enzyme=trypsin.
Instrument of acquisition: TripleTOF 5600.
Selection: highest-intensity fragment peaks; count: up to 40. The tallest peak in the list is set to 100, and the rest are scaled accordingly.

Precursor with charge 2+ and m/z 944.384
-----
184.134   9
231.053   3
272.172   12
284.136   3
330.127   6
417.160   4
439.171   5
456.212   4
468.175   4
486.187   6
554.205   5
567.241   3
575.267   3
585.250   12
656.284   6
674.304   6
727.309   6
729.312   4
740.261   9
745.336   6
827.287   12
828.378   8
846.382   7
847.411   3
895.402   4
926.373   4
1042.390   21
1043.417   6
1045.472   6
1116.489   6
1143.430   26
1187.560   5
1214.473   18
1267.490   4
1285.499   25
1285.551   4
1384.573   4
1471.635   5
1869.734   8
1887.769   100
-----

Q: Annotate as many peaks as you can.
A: {"272.172": "y2", "330.127": "b3", "417.160": "b4", "439.171": "y3", "456.212": "y4-H3PO4", "486.187": "b5-H2O", "554.205": "y4", "585.250": "b6-H2O", "656.284": "b7-H2O", "674.304": "b7", "727.309": "y14-H2O++", "729.312": "y7-H3PO4", "740.261": "y6", "745.336": "b8", "827.287": "y7", "828.378": "b9-H2O", "846.382": "b9", "895.402": "precursor-H3PO4++", "1042.390": "y9", "1045.472": "y10-H3PO4", "1116.489": "y11-H3PO4", "1143.430": "y10", "1214.473": "y11", "1267.490": "y12-H2O", "1285.499": "y12", "1384.573": "y13", "1471.635": "y14", "1887.769": "precursor"}

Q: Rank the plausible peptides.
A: DDVSSVAATSQSGEDS(+79.97)PR
Posterior probability: 0.99

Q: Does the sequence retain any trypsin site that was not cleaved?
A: It has none.

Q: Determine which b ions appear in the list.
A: b3, b4, b7, b8 and b9.

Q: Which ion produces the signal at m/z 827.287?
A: m/z 827.287 is identified as y7, representing the last 7 residues (SGEDSPR), charge 1+.

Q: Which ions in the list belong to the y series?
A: y2, y3, y4, y6, y7, y9, y10, y11, y12, y13 and y14.